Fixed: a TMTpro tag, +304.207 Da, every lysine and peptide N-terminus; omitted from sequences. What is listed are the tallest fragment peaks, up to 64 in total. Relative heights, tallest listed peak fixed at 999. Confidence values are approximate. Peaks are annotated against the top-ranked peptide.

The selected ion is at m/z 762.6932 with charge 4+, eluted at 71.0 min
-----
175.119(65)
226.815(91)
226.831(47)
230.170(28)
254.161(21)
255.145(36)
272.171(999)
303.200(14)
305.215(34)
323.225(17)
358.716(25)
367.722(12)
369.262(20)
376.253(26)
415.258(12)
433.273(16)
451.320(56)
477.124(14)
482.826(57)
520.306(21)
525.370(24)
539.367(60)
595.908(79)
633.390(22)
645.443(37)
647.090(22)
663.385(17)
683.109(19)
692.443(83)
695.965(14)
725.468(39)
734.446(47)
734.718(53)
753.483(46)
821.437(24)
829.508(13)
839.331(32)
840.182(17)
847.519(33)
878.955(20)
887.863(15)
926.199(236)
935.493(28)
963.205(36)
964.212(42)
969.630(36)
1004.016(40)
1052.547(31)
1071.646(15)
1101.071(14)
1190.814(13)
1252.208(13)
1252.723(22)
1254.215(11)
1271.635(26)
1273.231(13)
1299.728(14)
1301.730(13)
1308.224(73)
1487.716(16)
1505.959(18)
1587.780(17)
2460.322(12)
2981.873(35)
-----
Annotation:
175.119 y1
272.171 y2
369.262 b1(2+)
482.826 b3(2+)
539.367 b4(2+)
1190.814 b5
595.908 b5(2+)
645.443 b6(2+)
695.965 b7(2+)
1505.959 b8
753.483 b8(2+)
969.630 b9(2+)
692.443 b10(3+)
725.468 b11(3+)
887.863 b15(3+)
926.199 b16(3+)
254.161 y2-18
255.145 y2-17
305.215 whole tag
Call: KLNLLVTDKHVEGWDDPR (99%)
PTMs: only the fixed ones
Theoretical neutral mass: 3046.7385 Da
Error: +1.7 ppm
Matched intensity: 61%
Backbone bonds with an ion: 13 of 17
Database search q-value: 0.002
Neutral mass: 3046.744 Da

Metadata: Proteins were cut into peptides with trypsin. What were the spectra measured on? Orbitrap Fusion Lumos.